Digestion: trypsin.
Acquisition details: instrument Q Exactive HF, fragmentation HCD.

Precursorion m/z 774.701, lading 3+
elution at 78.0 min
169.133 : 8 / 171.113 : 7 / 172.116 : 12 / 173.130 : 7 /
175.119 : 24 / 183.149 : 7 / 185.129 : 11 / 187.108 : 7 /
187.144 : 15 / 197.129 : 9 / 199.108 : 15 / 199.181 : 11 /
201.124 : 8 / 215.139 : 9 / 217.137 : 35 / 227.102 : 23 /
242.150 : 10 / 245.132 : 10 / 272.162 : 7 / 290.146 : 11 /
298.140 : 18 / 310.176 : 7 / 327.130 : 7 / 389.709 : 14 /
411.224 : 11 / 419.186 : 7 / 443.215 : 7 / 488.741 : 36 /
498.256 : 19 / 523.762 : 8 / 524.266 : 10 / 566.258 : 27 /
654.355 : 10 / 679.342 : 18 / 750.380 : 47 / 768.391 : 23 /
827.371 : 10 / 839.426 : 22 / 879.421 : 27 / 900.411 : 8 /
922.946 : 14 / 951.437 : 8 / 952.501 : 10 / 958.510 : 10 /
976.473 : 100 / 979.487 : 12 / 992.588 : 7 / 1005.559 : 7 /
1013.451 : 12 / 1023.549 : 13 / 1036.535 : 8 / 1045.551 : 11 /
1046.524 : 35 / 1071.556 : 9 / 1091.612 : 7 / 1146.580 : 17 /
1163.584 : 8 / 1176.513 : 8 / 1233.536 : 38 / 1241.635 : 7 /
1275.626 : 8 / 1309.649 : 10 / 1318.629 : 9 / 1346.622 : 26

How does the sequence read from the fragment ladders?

Converting the precursor at m/z 774.701 (3+) to neutral mass gives 2321.081 Da.

With water plus a proton (19.018) as the starting point, the y ladder from the C-terminus reads:
y1 175.119: +156.101 = R
y2 290.146: +115.027 = D
y3 419.186: +129.040 = E
y4 566.258: +147.072 = F
y5 679.342: +113.084 = L/I
y6 750.380: +71.038 = A
y7 879.421: +129.041 = E
y8 976.473: +97.052 = P
y10 1146.580: +170.107 = maybe A + V, or G + L/I; order not shown
y11 1309.649: +163.069 = Y
From the final y ion to the whole peptide (MH+): 1012.44 = an open gap

The b series is read from the N-terminus and starts from a proton (1.007):
b ion 242.150: +241.143 = maybe L/I + Q; order not shown
b ion 827.371: +585.221 = an open gap
b ion 1013.451: +186.080 = W
b ion 1176.513: +163.062 = Y
b ion 1233.536: +57.023 = G
b ion 1346.622: +113.086 = L/I

Sequence with mass gaps: {241.143}{585.221}WYGLPEALFEDR. Each L may be isoleucine.

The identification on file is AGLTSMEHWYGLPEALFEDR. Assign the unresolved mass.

Gap 241.143 -> AGL (241.143)
Gap 585.221 -> TSMEH (585.222)
The whole peptide comes to 2321.079 Da, against 2321.081 measured.

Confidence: high, 99%
Identified fragments: {"y8+": 976.473, "y6+": 750.380, "b11+": 1233.536, "y8++": 488.741, "y4+": 566.258, "y7+": 879.421, "b12+": 1346.622, "y1+": 175.119, "internal PE": 227.102, "y5+": 679.342, "internal PEA": 298.140, "y10+": 1146.580, "internal PE-CO": 199.108, "internal LT-CO": 187.144, "b9+": 1013.451, "internal LPEA": 411.224, "internal AL": 185.129, "y2+": 290.146, "y11+": 1309.649, "b3+": 242.150, "b8+": 827.371, "internal LT": 215.139, "y9-H2O+": 1071.556, "a12+": 1318.629, "internal LT-H2O": 197.129, "b10+": 1176.513, "internal GLT": 272.162, "y3+": 419.186, "internal GL": 171.113}